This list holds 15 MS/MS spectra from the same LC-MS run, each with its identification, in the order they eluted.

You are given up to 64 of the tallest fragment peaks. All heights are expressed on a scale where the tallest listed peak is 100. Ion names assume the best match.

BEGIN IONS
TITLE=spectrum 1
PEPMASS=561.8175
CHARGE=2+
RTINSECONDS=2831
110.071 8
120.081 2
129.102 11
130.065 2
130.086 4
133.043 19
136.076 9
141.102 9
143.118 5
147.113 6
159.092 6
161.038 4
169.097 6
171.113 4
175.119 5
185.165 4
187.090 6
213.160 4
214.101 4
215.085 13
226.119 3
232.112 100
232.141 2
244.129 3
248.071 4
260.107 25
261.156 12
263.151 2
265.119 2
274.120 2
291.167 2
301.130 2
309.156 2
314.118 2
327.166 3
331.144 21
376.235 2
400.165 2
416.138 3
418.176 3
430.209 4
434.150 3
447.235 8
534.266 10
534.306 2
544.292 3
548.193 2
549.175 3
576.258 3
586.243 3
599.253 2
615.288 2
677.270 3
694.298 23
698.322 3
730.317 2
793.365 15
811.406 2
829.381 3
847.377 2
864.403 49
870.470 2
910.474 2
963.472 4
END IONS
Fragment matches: imm H at 110.071, y1 at 175.119, a2 at 185.165, b2 at 213.160, y2 at 232.141, y5 at 599.253, y6 at 698.322, y7 at 811.406, y8 at 910.474
Proposed peptides:
- LVVIVHDDGR (90%)
Bonds covered: 6 of 9
Species: Dehalobacter restrictus

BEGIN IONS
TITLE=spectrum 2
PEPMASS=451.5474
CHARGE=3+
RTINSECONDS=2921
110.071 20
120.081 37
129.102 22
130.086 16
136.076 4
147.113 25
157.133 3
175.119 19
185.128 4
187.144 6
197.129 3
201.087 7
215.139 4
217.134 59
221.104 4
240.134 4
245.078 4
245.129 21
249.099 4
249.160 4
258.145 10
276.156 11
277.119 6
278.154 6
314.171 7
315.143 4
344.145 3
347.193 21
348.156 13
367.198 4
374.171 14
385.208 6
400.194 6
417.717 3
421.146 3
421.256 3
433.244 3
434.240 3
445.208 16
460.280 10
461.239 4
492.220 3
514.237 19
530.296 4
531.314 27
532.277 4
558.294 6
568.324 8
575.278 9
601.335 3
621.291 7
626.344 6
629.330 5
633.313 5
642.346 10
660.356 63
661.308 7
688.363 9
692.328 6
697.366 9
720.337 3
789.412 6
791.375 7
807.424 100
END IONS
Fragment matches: imm F at 120.081, y1-H2O at 129.102, y1-NH3 at 130.086, y1 at 147.113, y2 at 278.154, b3 at 400.194, b4 at 514.237, y5 at 621.291, a5 at 633.313, b5 at 661.308, y6 at 692.328
Proposed peptides:
- RQDNFADEVMK (99%)
Bonds covered: 6 of 10
Species: Dehalobacter restrictus

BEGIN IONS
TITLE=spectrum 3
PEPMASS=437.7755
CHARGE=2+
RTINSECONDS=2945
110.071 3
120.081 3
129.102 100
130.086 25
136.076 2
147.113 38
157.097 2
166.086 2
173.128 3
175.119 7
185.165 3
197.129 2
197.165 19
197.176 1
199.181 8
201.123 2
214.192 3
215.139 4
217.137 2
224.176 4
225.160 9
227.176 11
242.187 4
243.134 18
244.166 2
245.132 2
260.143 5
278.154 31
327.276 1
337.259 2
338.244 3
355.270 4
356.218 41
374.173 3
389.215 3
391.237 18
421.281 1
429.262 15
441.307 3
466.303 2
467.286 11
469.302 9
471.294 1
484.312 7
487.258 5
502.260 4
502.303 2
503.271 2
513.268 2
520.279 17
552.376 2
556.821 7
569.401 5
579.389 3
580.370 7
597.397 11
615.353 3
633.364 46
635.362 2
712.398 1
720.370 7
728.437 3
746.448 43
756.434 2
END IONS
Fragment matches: y1-H2O at 129.102, y1-NH3 at 130.086, y1 at 147.113, int LI-CO at 199.181, a2 at 214.192, int IE-CO at 215.139, int IM-CO at 217.137, b2-H2O at 224.176, b2-NH3 at 225.160, int LI at 227.176, b2 at 242.187, int IE at 243.134, int IM at 245.132, y2-H2O at 260.143, y2 at 278.154, a3 at 327.276, b3-H2O at 337.259, b3-NH3 at 338.244, b3 at 355.270, int LIE at 356.218, int EIM at 374.173, y3 at 391.237, precursor-NH3++ at 429.262, b4-H2O at 466.303, b4-NH3 at 467.286, int LIEI at 469.302, b4 at 484.312, int IEIM at 487.258, y4 at 520.279, a5 at 569.401, b5-H2O at 579.389, b5-NH3 at 580.370, b5 at 597.397, y5-H2O at 615.353, y5 at 633.364, b6 at 728.437, y6 at 746.448
Proposed peptides:
- KLIEIMK (99%)
Bonds covered: 6 of 6
Species: Dehalobacter restrictus

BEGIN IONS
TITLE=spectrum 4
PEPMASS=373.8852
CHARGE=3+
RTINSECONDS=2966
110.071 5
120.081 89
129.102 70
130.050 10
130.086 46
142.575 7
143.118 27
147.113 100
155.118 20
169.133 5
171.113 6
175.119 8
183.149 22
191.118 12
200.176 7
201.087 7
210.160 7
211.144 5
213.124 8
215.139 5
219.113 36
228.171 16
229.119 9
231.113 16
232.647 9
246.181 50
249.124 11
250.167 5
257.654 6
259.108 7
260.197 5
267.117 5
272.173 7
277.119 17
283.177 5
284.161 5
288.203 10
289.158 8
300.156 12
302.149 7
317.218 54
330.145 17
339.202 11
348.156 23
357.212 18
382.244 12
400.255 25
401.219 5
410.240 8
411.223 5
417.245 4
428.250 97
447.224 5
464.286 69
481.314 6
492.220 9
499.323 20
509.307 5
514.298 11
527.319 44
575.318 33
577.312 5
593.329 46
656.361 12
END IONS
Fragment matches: imm F at 120.081, y1-H2O at 129.102, y1-NH3 at 130.086, int AV-CO at 143.118, y1 at 147.113, int AV at 171.113, int FA-CO at 191.118, a2 at 200.176, int EA at 201.087, b2-H2O at 210.160, b2-NH3 at 211.144, int FA at 219.113, b2 at 228.171, int VE at 229.119, y4++ at 232.647, y2 at 246.181, int EF-CO at 249.124, int EF-H2O at 259.108, int EF at 277.119, int VEA at 300.156, y3 at 317.218, int EFA-H2O at 330.145, b3-H2O at 339.202, int EFA at 348.156, b3 at 357.212, a4 at 400.255, b4-H2O at 410.240, b4-NH3 at 411.223, b4 at 428.250, int AVEF at 447.224, y4 at 464.286, a5 at 499.323, b5-H2O at 509.307, b5 at 527.319, y5-H2O at 575.318, y5 at 593.329, b6 at 656.361
Proposed peptides:
- KVEAVEFAVK (99%)
Bonds covered: 8 of 9
Species: Dehalobacter restrictus

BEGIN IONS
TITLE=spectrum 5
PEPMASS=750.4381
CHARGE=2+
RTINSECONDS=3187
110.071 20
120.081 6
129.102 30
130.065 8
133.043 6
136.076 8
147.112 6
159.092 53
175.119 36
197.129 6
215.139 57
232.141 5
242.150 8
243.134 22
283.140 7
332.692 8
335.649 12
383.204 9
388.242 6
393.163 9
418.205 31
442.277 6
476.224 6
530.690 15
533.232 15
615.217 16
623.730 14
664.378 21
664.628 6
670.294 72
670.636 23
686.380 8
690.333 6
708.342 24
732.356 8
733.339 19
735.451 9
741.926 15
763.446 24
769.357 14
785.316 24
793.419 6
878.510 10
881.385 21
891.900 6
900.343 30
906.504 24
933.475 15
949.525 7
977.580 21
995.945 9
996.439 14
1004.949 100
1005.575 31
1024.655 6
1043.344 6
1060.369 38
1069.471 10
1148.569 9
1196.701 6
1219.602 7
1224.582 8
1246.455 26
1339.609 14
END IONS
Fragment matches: imm F at 120.081, y1 at 175.119, y4 at 442.277, b4 at 476.224, precursor-NH3++ at 741.926, y9 at 1024.655, y11 at 1196.701
Proposed peptides:
- FRGDVEILKPGLR (90%)
Bonds covered: 4 of 12
Species: Dehalobacter restrictus

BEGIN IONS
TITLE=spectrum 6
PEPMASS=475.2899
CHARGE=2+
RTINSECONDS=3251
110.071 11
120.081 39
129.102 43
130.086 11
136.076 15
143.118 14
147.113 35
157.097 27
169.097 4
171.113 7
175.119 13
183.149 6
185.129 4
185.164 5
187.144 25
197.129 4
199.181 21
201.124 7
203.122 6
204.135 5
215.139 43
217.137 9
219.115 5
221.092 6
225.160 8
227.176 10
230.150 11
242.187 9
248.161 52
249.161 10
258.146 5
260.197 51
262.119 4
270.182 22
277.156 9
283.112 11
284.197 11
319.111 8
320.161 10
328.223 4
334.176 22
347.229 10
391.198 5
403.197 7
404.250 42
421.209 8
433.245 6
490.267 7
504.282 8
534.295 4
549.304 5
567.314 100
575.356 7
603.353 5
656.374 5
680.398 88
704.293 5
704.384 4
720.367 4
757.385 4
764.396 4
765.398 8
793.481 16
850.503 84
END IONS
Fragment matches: a2 at 129.102, y1-NH3 at 130.086, imm Y at 136.076, int GI-CO at 143.118, y1 at 147.113, b2 at 157.097, int GI at 171.113, int II-CO at 199.181, int VT at 201.124, int YG at 221.092, int II at 227.176, y2-H2O at 230.150, a3 at 242.187, y2 at 248.161, int IY-CO at 249.161, int GVT at 258.146, b3 at 270.182, int IY at 277.156, int GII at 284.197, int YGV at 320.161, int IYG at 334.176, y3 at 347.229, y4 at 404.250, int YGVT at 421.209, int IYGV at 433.245, y5-H2O at 549.304, y5 at 567.314, a6 at 575.356, b6 at 603.353, y6 at 680.398, y7 at 793.481, y8 at 850.503
Proposed peptides:
- VGIIYGVTK (99%)
Bonds covered: 8 of 8
Species: Dehalobacter restrictus

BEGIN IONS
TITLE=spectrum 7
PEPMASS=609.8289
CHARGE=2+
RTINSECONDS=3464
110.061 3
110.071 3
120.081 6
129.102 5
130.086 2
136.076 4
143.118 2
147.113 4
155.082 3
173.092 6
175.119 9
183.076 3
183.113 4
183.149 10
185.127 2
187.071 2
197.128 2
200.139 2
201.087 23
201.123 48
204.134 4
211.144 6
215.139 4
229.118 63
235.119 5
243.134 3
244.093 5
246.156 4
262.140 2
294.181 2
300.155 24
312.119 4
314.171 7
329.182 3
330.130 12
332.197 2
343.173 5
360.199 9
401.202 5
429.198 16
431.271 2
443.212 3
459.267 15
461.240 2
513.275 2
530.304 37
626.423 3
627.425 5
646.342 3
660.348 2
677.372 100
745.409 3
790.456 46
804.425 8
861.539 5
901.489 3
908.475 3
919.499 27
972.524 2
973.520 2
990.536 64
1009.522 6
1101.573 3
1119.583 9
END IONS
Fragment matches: imm F at 120.081, int EA-CO at 173.092, y1 at 175.119, int EA-H2O at 183.076, int EA at 201.087, a2 at 201.123, int EI-CO at 215.139, b2 at 229.118, int EI at 243.134, y2 at 246.156, b3 at 300.155, int EAE-H2O at 312.119, int AEI at 314.171, int EAE at 330.130, int IFA at 332.197, y3-NH3 at 343.173, y3 at 360.199, a4 at 401.202, b4 at 429.198, int EAEI at 443.212, y4 at 459.267, int AEIF at 461.240, y5-NH3 at 513.275, y5 at 530.304, y6-NH3 at 660.348, y6 at 677.372, y7 at 790.456, y8-H2O at 901.489, y8 at 919.499, y9-H2O at 972.524, y9-H2O M+1 at 973.520, y9 at 990.536, y10-H2O at 1101.573, y10 at 1119.583
Proposed peptides:
- VEAEIFAVNAR (99%)
Bonds covered: 10 of 10
Species: Dehalobacter restrictus

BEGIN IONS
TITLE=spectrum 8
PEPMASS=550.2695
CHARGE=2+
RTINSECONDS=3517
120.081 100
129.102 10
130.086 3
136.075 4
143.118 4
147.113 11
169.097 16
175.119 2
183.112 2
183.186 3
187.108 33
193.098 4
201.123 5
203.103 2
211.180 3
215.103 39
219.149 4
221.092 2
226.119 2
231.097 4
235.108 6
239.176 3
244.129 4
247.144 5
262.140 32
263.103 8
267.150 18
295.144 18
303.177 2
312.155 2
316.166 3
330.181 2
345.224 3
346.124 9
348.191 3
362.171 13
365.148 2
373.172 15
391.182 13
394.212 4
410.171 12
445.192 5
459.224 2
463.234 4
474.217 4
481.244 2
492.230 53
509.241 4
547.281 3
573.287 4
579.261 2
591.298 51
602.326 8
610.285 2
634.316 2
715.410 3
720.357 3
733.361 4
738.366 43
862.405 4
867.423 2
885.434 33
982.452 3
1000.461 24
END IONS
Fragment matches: imm F at 120.081, y1-H2O at 129.102, y1-NH3 at 130.086, y1 at 147.113, int VT-H2O at 183.112, a2 at 187.108, int VT at 201.123, int TE-CO at 203.103, b2 at 215.103, int FV-CO at 219.149, int TE at 231.097, int DF-CO at 235.108, y2-H2O at 244.129, int FV at 247.144, y2 at 262.140, int DF at 263.103, int FF-CO at 267.150, int FF at 295.144, int FVT-H2O at 330.181, int TED at 346.124, int FVT at 348.191, b3 at 362.171, y3-H2O at 373.172, y3 at 391.182, int FFV at 394.212, int DFF at 410.171, int VTED at 445.192, y4-H2O at 474.217, a4 at 481.244, y4 at 492.230, b4 at 509.241, y5-H2O at 573.287, y5 at 591.298, y6-H2O at 720.357, y6 at 738.366, y7-H2O at 867.423, y7 at 885.434, y8-H2O at 982.452, y8 at 1000.461
Proposed peptides:
- VDFFVTEDK (99%)
Bonds covered: 8 of 8
Species: Dehalobacter restrictus
Likely interfering peptide: SGKPTYPSLLGLEGAR, 3+, precursor 549.30. Ions: y1 at 175.119, y3 at 303.177, y6 at 602.326, b6 at 634.316, y7 at 715.410

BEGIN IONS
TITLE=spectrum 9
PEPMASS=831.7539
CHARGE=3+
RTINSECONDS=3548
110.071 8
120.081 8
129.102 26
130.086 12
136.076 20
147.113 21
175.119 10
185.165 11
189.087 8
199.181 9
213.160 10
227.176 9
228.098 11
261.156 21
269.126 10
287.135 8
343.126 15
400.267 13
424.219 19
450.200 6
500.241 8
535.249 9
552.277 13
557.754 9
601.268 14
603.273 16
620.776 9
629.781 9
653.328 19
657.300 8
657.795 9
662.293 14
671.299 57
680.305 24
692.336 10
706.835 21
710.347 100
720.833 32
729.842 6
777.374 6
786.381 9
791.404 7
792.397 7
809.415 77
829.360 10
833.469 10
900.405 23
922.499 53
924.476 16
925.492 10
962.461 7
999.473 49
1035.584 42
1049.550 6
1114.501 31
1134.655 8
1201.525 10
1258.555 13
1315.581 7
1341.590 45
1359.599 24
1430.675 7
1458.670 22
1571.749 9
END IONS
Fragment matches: y1-H2O at 129.102, y1-NH3 at 130.086, imm Y at 136.076, y1 at 147.113, int VL-CO at 185.165, a2 at 189.087, int LL-CO at 199.181, int VL at 213.160, int LL at 227.176, y2 at 261.156, int GTQ-H2O at 269.126, int GTQ at 287.135, y3 at 424.219, int GTQY at 450.200, b9++ at 500.241, y4-NH3 at 535.249, y4 at 552.277, b10++ at 557.754, b11++ at 601.268, b5 at 603.273, b12-H2O++ at 620.776, b12++ at 629.781, y5 at 653.328, b13-H2O++ at 671.299, b13++ at 680.305, y6-H2O at 692.336, y6 at 710.347, b14-H2O++ at 720.833, b14++ at 729.842, b15-H2O++ at 777.374, b15++ at 786.381, y7-H2O at 791.404, y7 at 809.415, b8 at 900.405, y8 at 922.499, b9 at 999.473, y9 at 1035.584, b10 at 1114.501, y10 at 1134.655, b11 at 1201.525, b12 at 1258.555, b13-H2O at 1341.590, b13 at 1359.599, a14 at 1430.675, b14 at 1458.670, b15 at 1571.749
Proposed peptides:
- DTTERPEAVDSGTVLLVGTQYNK (99%)
Bonds covered: 16 of 22
Species: Dehalobacter restrictus

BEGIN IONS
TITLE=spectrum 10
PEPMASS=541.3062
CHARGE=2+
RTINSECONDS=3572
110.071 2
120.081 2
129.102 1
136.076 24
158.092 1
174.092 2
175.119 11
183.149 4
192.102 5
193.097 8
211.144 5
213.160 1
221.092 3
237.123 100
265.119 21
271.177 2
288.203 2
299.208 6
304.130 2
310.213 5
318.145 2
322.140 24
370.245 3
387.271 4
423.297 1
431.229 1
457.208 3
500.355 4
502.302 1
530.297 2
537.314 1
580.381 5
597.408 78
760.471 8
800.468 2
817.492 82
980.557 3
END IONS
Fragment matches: imm Y at 136.076, y1-NH3 at 158.092, y1 at 175.119, int PI-CO at 183.149, int YG-CO at 193.097, int PI at 211.144, int IV at 213.160, int YG at 221.092, a2 at 237.123, b2 at 265.119, y2-NH3 at 271.177, y2 at 288.203, y5++ at 299.208, b3-H2O at 304.130, int PIV at 310.213, int GYP at 318.145, b3 at 322.140, y3-NH3 at 370.245, y3 at 387.271, int PIVL at 423.297, int GYPI at 431.229, y4 at 500.355, y5-NH3 at 580.381, y5 at 597.408, y6 at 760.471, y7-NH3 at 800.468, y7 at 817.492, y8 at 980.557
Proposed peptides:
- TYGYPIVLR (99%)
Bonds covered: 8 of 8
Species: Dehalobacter restrictus

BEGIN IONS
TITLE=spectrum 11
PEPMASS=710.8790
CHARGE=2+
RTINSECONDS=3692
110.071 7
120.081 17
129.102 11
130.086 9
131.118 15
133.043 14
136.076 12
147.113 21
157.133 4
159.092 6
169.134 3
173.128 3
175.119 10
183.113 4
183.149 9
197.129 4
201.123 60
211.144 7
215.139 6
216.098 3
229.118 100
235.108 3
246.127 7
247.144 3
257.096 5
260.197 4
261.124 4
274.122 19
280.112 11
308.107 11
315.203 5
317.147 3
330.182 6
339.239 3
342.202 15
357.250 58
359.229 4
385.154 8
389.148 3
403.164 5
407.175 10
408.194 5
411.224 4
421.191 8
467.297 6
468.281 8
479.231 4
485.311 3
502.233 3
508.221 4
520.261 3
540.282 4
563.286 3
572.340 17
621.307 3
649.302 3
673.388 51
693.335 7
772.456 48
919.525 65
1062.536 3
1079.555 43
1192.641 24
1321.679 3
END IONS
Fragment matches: imm F at 120.081, y1-H2O at 129.102, y1-NH3 at 130.086, imm C(cam) at 133.043, y1 at 147.113, int PI-CO at 183.149, a2 at 201.123, int PI at 211.144, int SQ at 216.098, b2 at 229.118, int LC(+57.02)-CO at 246.127, int FV at 247.144, y2 at 260.197, int LC(+57.02) at 274.122, int C(+57.02)F-CO at 280.112, int C(+57.02)F at 308.107, int TSQ at 317.147, y3-H2O at 339.239, b3 at 342.202, y3 at 357.250, int ELC(+57.02)-H2O at 385.154, int ELC(+57.02) at 403.164, int C(+57.02)FV at 407.175, int LC(+57.02)F at 421.191, y4-H2O at 467.297, y4-NH3 at 468.281, y4 at 485.311, b4 at 502.233, int C(+57.02)FVT at 508.221, int LC(+57.02)FV at 520.261, y9++ at 540.282, y5 at 572.340, a5 at 621.307, b5 at 649.302, y6 at 673.388, y7 at 772.456, y8 at 919.525, y9-NH3 at 1062.536, y9 at 1079.555, y10 at 1192.641, y11 at 1321.679
Proposed peptides:
- VELC(+57.02)FVTSQPIK (99%)
Bonds covered: 11 of 11
Species: Dehalobacter restrictus

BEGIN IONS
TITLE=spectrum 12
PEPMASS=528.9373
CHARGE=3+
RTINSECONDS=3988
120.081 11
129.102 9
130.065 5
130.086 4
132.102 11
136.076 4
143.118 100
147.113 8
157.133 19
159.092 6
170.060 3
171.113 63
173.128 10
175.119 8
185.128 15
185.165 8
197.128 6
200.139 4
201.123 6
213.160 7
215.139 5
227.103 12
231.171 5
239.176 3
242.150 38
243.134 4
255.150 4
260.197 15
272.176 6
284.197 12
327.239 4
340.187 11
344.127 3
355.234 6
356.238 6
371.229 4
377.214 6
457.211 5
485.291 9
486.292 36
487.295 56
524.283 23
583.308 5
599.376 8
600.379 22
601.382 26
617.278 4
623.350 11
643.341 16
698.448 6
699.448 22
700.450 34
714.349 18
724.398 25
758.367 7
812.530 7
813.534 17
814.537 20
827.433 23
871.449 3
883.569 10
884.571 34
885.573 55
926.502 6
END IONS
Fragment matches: imm F at 120.081, y1 at 175.119, a2 at 215.139, b2 at 243.134, y3 at 377.214, y4 at 524.283, b6 at 617.278, y5 at 623.350, y6 at 724.398
Proposed peptides:
- IEGTTDMITVFTTR (90%)
Bonds covered: 7 of 13
Species: Dehalobacter restrictus

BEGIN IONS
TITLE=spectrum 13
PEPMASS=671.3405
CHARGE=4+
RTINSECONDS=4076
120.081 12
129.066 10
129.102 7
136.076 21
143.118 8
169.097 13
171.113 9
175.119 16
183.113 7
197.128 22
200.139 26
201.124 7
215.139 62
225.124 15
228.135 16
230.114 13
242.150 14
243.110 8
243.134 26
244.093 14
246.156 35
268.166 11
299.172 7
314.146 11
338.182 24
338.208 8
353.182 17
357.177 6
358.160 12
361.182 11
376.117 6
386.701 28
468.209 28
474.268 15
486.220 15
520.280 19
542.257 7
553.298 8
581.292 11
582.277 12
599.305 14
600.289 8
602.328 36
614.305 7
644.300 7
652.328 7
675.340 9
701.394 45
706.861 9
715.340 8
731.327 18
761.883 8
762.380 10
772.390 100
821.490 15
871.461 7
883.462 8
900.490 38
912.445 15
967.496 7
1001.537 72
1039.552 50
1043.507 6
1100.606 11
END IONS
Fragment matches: y1-H2O at 129.102, a2 at 215.139, b2-H2O at 225.124, b2 at 243.134, int PAV at 268.166, int QAV at 299.172, b3-H2O at 338.208, int IED at 358.160, int EDM at 376.117, y7++ at 386.701, y10++ at 520.280, b5-H2O at 582.277, b5 at 600.289, y6 at 675.340, y14++ at 706.861, b6 at 731.327, y15-H2O++ at 761.883, y15-NH3++ at 762.380, y7 at 772.390, y8 at 871.461, y19-H2O++ at 967.496, y10 at 1039.552, b9 at 1043.507
Proposed peptides:
- EIIEDMIQAVQTNGTPAVPGEEGRK (90%)
Bonds covered: 9 of 24
Species: Dehalobacter restrictus

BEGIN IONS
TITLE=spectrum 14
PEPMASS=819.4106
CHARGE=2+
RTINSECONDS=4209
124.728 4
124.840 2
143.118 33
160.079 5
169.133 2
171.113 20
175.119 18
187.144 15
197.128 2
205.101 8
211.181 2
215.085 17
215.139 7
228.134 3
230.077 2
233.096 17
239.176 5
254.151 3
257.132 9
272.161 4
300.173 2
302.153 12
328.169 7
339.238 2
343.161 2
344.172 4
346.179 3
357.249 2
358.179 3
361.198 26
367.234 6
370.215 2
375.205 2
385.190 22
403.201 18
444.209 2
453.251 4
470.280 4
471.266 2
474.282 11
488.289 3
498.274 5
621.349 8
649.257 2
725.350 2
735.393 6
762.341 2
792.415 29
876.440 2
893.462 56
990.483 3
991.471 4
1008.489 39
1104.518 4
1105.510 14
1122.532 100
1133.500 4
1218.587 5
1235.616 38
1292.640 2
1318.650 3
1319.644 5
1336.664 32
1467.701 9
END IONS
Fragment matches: a2 at 143.118, b2 at 171.113, y1 at 175.119, int TL-CO at 187.144, int TL-H2O at 197.128, int MT-CO at 205.101, int MT-H2O at 215.085, int TL at 215.139, int LN at 228.134, int ND at 230.077, int MT at 233.096, int IW at 300.173, b3 at 302.153, int IMT-H2O at 328.169, int LND at 343.161, y2-NH3 at 344.172, int IMT at 346.179, y2 at 361.198, a4 at 375.205, b4-H2O at 385.190, b4 at 403.201, int TLND at 444.209, y3 at 474.282, b5-H2O at 498.274, y4 at 621.349, y12-H2O++ at 725.350, y5 at 735.393, y6 at 792.415, y7-NH3 at 876.440, y7 at 893.462, y8-H2O at 990.483, y8-NH3 at 991.471, y8 at 1008.489, y9-H2O at 1104.518, y9-NH3 at 1105.510, y9 at 1122.532, y10-NH3 at 1218.587, y10 at 1235.616, y11-H2O at 1318.650, y11-NH3 at 1319.644, y11 at 1336.664, y12 at 1467.701
Proposed peptides:
- GIMTLNDTGNFIWR (99%)
Bonds covered: 12 of 13
Species: Dehalobacter restrictus

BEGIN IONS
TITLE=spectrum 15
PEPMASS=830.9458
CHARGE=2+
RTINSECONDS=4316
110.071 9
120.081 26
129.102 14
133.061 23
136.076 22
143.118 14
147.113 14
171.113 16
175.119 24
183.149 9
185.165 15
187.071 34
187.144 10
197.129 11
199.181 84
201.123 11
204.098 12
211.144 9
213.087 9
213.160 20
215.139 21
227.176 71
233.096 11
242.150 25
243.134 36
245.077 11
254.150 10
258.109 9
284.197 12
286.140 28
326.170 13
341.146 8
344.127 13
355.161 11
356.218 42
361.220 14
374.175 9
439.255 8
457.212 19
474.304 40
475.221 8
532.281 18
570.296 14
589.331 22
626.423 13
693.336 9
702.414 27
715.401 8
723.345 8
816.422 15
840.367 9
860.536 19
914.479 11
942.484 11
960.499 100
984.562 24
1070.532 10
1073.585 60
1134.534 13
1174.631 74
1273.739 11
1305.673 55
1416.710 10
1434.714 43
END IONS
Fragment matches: y1 at 175.119, int TI-CO at 187.144, int TI-H2O at 197.129, a2 at 199.181, int LS at 201.123, int TI at 215.139, b2 at 227.176, int MT at 233.096, int LE at 243.134, b3 at 356.218, y3 at 361.220, int LEM at 374.175, y4 at 474.304, int LEMT at 475.221, b5-H2O at 570.296, y5 at 589.331, y6 at 702.414, y8-H2O at 942.484, y8 at 960.499, y9 at 1073.585, y10 at 1174.631, y11 at 1305.673, y12-H2O at 1416.710, y12 at 1434.714
Proposed peptides:
- ILEMTIEELDLSVR (99%)
Bonds covered: 10 of 13
Species: Dehalobacter restrictus

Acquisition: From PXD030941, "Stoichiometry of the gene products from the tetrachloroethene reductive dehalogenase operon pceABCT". Species of origin: Dehalobacter restrictus. Digestion enzyme: trypsin. Instrument = Orbitrap Exploris 480; fragmentation = HCD.